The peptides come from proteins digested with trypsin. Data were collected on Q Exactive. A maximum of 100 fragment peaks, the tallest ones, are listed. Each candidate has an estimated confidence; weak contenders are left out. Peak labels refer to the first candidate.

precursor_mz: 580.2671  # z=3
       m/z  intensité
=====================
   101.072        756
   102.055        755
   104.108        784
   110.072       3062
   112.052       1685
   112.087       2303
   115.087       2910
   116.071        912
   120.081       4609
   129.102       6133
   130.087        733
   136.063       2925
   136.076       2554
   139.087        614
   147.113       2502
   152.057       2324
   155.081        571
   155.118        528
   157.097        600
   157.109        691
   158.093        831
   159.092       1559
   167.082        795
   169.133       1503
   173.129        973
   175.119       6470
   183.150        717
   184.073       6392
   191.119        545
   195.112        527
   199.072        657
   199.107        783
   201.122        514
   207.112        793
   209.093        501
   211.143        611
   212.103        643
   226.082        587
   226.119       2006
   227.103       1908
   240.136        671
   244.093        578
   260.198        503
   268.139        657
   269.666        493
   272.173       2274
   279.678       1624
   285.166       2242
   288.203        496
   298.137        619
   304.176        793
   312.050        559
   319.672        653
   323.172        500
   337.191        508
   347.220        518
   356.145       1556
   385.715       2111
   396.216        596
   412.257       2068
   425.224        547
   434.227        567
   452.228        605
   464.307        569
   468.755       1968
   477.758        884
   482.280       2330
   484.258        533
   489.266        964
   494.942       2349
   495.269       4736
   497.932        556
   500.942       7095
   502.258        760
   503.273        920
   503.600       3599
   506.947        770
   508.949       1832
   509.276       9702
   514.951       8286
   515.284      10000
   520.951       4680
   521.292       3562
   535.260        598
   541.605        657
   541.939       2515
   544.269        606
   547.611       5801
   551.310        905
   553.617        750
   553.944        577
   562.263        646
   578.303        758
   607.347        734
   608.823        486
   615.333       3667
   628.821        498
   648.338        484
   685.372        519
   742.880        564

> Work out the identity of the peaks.
175.119 -> y1 | 547.611 -> prec-H3PO4^3+ | 521.292 -> b4-NH3 | 112.087 -> imm. R-NH3 | 285.166 -> b2 | 385.715 -> y6^2+ | 468.755 -> y8-H3PO4^2+ | 279.678 -> y4^2+ | 158.093 -> y1-NH3 | 304.176 -> b5-H3PO4^2+ | 101.072 -> a1 | 607.347 -> b5-H3PO4 | 157.109 -> y1-H2O | 268.139 -> b2-NH3 | 337.191 -> y5^2+ | 288.203 -> y2 | 269.666 -> b4^2+

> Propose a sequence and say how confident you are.
QRPRS[+79.9663]PS[+79.9663]PDRNIR (prob. 0.99)

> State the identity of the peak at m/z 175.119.
m/z 175.119, ion y1, the last residue (R), charge 1+.